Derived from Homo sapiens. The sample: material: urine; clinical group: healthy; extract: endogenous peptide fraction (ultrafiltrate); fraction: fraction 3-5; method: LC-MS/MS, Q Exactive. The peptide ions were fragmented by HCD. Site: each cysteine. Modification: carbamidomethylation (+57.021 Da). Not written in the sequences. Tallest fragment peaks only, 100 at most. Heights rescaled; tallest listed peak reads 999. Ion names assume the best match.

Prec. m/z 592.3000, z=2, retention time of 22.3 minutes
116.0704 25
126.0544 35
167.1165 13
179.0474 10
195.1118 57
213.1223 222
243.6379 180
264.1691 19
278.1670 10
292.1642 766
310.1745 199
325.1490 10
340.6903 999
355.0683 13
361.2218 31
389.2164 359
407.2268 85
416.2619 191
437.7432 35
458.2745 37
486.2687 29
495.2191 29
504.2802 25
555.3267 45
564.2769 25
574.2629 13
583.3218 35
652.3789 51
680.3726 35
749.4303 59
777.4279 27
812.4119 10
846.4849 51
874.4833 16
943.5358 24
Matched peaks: y1 +P = 116.0704, y2 +P = 213.1223, y3 +P = 310.1745, y4 +P = 407.2268, y5 +P = 504.2802, y2-18 = 195.1118, y3-18 = 292.1642, y4-18 = 389.2164
Peptide call: QYGHPPPPPPP - 90%
Formula: C57H78N14O14 | Calculated mass: 1182.5822 Da | Intensity explained: 46% | Bond coverage: 5 of 10 | Measured neutral mass: 1182.585 Da | Order taken from the database: Q1-P6